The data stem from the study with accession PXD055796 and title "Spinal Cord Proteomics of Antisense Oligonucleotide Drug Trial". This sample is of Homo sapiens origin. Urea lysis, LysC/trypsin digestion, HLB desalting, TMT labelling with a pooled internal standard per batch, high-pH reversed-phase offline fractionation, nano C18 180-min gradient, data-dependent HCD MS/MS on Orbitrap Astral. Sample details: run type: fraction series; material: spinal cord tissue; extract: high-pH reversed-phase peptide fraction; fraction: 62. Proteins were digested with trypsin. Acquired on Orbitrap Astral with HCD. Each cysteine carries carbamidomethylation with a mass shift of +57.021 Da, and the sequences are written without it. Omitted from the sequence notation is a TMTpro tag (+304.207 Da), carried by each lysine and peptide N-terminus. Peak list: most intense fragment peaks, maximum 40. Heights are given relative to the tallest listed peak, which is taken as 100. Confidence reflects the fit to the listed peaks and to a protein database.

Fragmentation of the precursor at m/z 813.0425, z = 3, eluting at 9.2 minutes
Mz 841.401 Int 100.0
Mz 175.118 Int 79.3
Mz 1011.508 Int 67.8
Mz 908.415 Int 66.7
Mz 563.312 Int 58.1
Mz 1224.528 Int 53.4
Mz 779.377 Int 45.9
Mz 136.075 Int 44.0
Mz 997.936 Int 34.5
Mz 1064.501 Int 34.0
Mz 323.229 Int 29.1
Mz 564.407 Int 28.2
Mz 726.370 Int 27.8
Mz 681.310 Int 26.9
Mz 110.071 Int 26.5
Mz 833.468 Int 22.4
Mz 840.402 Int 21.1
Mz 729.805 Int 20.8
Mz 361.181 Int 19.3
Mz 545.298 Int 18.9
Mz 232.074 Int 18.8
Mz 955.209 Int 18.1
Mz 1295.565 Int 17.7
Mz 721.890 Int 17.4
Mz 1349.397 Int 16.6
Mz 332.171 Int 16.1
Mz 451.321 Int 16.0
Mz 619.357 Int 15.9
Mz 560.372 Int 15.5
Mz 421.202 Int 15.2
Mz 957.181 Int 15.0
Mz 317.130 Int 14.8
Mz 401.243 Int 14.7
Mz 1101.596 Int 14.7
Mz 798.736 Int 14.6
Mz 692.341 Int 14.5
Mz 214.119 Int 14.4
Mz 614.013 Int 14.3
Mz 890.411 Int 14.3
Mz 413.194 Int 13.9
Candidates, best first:
1) NGSYDIGMACGVESMSLADR (prob. 99%)
Elemental formula: C93[13C]7H162N26[15N]2O36S3 | Precursor error: +0.5 ppm | Bonds covered: 12 of 19 | Protein match: 3-ketoacyl-CoA thiolase, peroxisomal (ACAA1, P09110) | Organism: Homo sapiens | Precursor neutral mass: 2436.106 Da | Stretches of unproven order: N1-S3, I6-G7, G11-V12, M15-L17, A18-D19
Fragment ions: b5 841.401 | y1 175.118 | b7 1011.508 | y8 908.415 | b3 563.312 | y11 1224.528 | y7 779.377 | imm Y 136.075 | y10 1064.501 | b4 726.370 | y3 361.181 | b3-H2O 545.298 | int(AC) 232.074 | y12 1295.565 | int(CGV) 317.130 | y6 692.341 | y8-H2O 890.411